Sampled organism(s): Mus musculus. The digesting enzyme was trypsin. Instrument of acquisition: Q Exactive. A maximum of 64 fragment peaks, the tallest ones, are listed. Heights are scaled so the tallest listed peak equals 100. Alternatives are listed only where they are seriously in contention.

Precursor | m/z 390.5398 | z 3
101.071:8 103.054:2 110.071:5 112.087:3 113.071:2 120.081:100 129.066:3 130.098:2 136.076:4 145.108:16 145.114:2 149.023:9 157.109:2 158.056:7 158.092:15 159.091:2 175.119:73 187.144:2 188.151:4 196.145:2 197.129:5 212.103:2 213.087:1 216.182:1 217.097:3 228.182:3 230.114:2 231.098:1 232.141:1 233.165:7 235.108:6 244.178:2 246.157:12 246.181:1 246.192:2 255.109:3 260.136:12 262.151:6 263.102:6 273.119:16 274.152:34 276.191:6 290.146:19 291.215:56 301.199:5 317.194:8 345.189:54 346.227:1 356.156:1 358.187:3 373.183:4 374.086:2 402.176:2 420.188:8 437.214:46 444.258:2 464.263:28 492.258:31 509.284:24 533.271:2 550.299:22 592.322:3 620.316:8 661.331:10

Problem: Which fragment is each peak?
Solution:
- y1, 175.119
- y2, 290.146
- y3, 437.214
- y4, 550.299
- b1, 274.152
- b2, 345.189
- b3, 492.258
- b4, 620.316
- y1-18, 157.109
- y1-17, 158.092
- y2-17, 273.119
- y3-17, 420.188
- y4-17, 533.271
- y5-17, 661.331
- a1, 246.157
- a2, 317.194
- a3, 464.263
- a4, 592.322
- int. FD-28, 235.108
- int. FD, 263.102
- imm. Q, 101.071
- imm. R-17, 112.087
- imm. F, 120.081
- tag ion, 145.108

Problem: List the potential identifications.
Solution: {"(+144.10)-EAFQLFDR": "near certain"}

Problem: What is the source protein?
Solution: Myosin light polypeptide 6 (Myl6, Q60605), residues 14 to 21.

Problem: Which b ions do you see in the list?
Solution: b1, b2, b3 and b4.